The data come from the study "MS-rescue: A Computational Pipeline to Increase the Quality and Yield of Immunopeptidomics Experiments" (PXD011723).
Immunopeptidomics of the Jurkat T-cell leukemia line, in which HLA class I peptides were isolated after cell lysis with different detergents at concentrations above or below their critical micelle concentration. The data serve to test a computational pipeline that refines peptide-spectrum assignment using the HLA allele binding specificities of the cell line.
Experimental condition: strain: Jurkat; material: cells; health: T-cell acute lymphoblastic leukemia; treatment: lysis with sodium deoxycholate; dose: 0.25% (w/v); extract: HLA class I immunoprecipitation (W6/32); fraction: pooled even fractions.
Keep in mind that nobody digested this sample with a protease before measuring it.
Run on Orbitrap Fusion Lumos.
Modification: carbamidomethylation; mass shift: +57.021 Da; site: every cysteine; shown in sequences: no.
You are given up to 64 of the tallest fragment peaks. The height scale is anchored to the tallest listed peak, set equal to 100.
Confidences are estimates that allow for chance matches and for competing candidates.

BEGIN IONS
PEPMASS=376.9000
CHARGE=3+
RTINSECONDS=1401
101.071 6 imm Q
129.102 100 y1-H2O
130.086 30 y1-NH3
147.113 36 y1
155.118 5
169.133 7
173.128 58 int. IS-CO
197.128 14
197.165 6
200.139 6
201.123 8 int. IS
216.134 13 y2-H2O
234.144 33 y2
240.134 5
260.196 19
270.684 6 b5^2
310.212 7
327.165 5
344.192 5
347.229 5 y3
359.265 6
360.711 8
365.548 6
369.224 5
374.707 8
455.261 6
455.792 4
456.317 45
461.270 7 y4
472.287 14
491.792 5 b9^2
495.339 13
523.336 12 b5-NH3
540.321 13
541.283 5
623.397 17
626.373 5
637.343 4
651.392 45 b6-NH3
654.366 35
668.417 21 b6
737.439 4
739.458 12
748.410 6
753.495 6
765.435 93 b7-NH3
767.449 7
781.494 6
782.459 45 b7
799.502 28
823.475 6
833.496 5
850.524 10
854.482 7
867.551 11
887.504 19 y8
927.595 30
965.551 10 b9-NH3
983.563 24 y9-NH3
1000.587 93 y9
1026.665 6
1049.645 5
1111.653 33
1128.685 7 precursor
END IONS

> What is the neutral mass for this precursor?
The m/z less the proton mass (1.00728), all multiplied by 3, is 1127.678 Da.

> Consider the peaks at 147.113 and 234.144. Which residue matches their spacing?
Peak-to-peak difference 87.031; matches serine (S), residue mass 87.032.

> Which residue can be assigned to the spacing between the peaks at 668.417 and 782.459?
A difference of 114.042 is observed; it matches asparagine (N), residue mass 114.043.

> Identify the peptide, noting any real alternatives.
KIRAAQNISK (0.99)

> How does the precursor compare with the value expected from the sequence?
theoretical_mz=376.8998; error=+0.6 ppm.

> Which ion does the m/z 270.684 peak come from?
Ion: b5^2. m/z: 270.684. Corresponds to the first 5 residues (KIRAA), charge 2+.

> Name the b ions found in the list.
b5, b6, b7 and b9.